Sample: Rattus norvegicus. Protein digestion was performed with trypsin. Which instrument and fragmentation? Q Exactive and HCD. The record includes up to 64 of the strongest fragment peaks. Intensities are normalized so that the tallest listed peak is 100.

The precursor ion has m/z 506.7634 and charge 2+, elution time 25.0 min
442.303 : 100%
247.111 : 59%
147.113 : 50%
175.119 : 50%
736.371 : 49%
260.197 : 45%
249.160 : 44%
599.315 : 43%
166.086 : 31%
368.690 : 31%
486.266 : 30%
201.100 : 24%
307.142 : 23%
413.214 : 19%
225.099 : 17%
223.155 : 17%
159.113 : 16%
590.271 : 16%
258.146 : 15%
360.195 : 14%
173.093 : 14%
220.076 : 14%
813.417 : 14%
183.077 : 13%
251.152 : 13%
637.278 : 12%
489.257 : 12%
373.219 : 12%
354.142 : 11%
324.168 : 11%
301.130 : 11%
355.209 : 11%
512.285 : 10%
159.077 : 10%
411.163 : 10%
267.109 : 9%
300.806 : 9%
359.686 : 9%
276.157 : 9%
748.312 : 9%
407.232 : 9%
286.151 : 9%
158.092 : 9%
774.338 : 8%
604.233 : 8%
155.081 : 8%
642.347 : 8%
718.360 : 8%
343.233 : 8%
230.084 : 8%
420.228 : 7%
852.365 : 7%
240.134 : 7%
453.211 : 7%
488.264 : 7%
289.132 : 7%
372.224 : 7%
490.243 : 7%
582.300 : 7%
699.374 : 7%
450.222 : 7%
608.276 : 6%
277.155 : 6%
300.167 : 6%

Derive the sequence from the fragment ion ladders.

The precursor's neutral mass is 1011.512 Da, given m/z 506.7634 and charge 2+.

y ladder from the C-terminus, baseline water + proton = 19.018:
y1 147.113: +128.095 = K
y2 276.157: +129.044 = E
y3 413.214: +137.057 = H
y4 512.285: +99.071 = V
y5 599.315: +87.030 = S
y6 736.371: +137.056 = H
From the end of the y ladder to the whole peptide (MH+): 276.15 = a gap that may be L/I + Y (this step gives no order)

These singly charged ions give only part of the sequence: <276.15>HSVHEK.

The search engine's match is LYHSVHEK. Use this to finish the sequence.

276.15: LY, 276.147 by calculation
Whole peptide: calculated 1011.514 Da, measured 1011.512.

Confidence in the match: 99%
Ion assignments:
147.113,y1
276.157,y2
413.214,y3
512.285,y4
599.315,y5
736.371,y6
368.690,y6++
450.222,y7++
277.155,b2
258.146,y2-H2O
718.360,y6-H2O
359.686,y6-H2O++
582.300,b5-H2O
249.160,a2
324.168,internal-HSV
453.211,internal-SVHE